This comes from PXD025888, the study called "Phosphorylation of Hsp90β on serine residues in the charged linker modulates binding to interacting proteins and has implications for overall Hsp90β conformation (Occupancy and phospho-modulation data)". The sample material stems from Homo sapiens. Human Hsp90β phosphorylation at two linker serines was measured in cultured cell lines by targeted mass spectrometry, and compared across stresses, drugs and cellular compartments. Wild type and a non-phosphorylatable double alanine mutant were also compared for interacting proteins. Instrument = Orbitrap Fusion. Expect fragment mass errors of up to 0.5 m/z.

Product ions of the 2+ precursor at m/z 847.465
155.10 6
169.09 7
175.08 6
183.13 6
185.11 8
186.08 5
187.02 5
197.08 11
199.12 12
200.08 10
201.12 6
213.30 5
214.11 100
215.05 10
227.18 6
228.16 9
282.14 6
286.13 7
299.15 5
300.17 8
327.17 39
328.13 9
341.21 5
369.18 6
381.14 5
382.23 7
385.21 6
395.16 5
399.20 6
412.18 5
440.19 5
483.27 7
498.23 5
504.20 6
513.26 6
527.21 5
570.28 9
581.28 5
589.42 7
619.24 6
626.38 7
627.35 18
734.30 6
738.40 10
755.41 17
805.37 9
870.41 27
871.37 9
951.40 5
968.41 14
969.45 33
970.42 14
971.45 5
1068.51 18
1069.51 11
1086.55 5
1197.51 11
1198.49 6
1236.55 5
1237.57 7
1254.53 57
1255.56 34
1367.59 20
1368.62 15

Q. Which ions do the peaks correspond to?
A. 155.10 is y1, 382.23 is y3, 483.27 is y4, 570.28 is y5, 627.35 is y6, 755.41 is y7, 870.41 is y8, 969.45 is y9, 1068.51 is y10, 1197.51 is y11, 1254.53 is y12, 1367.59 is y13, 214.11 is b2, 327.17 is b3, 440.19 is b4, 626.38 is b6, 738.40 is y7-NH3, 951.40 is y9-H2O, 1236.55 is y12-H2O, 1237.57 is y12-NH3, 197.08 is b2-NH3, 299.15 is a3, 412.18 is a4, 871.37 is y8 isotope, 970.42 is y9 isotope, 1069.51 is y10 isotope, 1198.49 is y11 isotope, 1255.56 is y12 isotope, 1368.62 is y13 isotope

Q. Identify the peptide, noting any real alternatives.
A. VNIIGEVVDQGSTNLK(+8) (0.99)

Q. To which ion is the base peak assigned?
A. The peak at m/z 214.11 is the ion b2, which here means the first 2 residues (VN), charge 1+.

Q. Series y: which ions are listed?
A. y1, y3, y4, y5, y6, y7, y8, y9, y10, y11, y12 and y13.

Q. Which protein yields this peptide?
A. Gamma-adducin (ADD3, Q9UEY8), residues 192 to 207.

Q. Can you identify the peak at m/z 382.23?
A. The ion at m/z 382.23 is y3, corresponding to the last 3 residues (NLK), charge 1+.